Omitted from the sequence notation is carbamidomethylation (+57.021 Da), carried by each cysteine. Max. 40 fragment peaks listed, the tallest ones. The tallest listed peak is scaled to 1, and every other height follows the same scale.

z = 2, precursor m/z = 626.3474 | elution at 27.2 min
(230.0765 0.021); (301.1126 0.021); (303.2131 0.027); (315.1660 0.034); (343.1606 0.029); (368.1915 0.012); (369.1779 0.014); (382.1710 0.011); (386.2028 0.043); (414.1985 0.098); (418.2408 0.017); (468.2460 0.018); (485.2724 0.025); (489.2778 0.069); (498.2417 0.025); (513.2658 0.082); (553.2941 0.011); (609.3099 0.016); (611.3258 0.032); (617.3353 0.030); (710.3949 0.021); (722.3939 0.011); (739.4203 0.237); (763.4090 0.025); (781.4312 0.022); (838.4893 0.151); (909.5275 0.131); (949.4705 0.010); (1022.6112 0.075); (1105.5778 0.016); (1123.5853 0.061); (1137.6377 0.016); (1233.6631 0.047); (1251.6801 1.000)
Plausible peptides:
  GGDLAVIHADRK | 0.90
Error: +5.7 ppm | Share of listed intensity explained: 88% | Bond coverage: 9 of 11 | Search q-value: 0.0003 | Peptide ends: one end was not made by the enzyme | Order taken from the database: I7-H8
Annotated peaks: 230.0765: b3 | 303.2131: y2 | 315.1660: a4 | 343.1606: b4 | 386.2028: a5 | 414.1985: b5 | 418.2408: y3 | 485.2724: a6 | 489.2778: y4 | 513.2658: b6 | 553.2941: b11++ | 609.3099: y5-NH3 | 617.3353: precursor-H2O++ | 722.3939: y6-NH3 | 739.4203: y6 | 763.4090: b8 | 838.4893: y7 | 909.5275: y8 | 949.4705: b10 | 1022.6112: y9 | 1105.5778: b11 | 1137.6377: y10 | 1251.6801: precursor

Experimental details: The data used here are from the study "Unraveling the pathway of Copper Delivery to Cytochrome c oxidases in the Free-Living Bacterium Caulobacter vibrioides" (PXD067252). The origin of the sample is Caulobacter vibrioides NA1000. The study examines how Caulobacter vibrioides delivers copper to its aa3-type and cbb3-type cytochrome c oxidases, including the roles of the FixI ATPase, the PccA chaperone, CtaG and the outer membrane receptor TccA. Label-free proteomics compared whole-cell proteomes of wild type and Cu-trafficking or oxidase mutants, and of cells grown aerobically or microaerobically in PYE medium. Sample conditions: strain: NA1000; material: whole cells. The protein sample was treated with trypsin for digestion. Mass spectrometer used: timsTOF Pro.